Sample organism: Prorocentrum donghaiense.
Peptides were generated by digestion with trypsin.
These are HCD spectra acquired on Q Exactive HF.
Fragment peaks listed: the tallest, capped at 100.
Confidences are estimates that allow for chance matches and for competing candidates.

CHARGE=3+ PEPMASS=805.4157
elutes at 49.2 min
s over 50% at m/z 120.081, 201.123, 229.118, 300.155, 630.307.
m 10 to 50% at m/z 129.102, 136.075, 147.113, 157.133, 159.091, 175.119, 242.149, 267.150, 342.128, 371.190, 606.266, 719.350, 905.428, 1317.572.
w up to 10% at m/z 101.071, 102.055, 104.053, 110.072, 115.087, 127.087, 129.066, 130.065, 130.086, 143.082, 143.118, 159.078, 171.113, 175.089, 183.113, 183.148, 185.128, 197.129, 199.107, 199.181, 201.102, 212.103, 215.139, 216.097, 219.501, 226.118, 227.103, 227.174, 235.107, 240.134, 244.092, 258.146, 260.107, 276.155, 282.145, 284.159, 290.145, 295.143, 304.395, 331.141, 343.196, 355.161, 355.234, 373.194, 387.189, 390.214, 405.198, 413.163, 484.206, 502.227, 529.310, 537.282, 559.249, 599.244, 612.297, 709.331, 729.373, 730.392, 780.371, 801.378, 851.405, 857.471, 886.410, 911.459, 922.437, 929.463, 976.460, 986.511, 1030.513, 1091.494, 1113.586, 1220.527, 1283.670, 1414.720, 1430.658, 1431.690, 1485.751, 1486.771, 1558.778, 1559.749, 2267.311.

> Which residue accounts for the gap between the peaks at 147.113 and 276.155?
Between the peaks lies a gap of 129.042, matching glutamate (E), for which the residue mass is 129.043.

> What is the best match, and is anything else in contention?
DLAAMGIALKEEWEKVPQEEK [near certain]

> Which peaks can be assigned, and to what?
immonium Q 101.071 | immonium E 102.055 | immonium M 104.053 | int AA-28 115.087 | y1-18 129.102 | y1-17 130.086 | int AA 143.082 | int GI-28 143.118 | y1 147.113 | int LA-28 157.133 | immonium W 159.091 | int GI 171.113 | int LA 185.128 | int VP 197.129 | a2 201.123 | int PQ 226.118 | b2 229.118 | int GIA 242.149 | y2-18 258.146 | int AMG 260.107 | y2 276.155 | b3-18 282.145 | b3 300.155 | int AAMG 331.141 | a4 343.196 | int PQE 355.161 | int GIAL 355.234 | b4 371.190 | y3-18 387.189 | y3 405.198 | int PQEE 484.206 | b5 502.227 | b6 559.249 | y5-18 612.297 | y5 630.307 | y6 729.373 | y7 857.471 | y8 986.511 | b11 1113.586 | y11 1430.658 | y12 1558.778

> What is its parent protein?
HMG box domain-containing protein (PCOR1329_LOCUS71191, A0ABN9WWG5, Prorocentrum cordatum), residues 833 to 853.

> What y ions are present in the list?
y1, y2, y3, y5, y6, y7, y8, y11 and y12.

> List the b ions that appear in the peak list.
b2, b3, b4, b5, b6 and b11.

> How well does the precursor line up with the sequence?
Theoretical m/z = 805.4139, thus error = +2.2 ppm.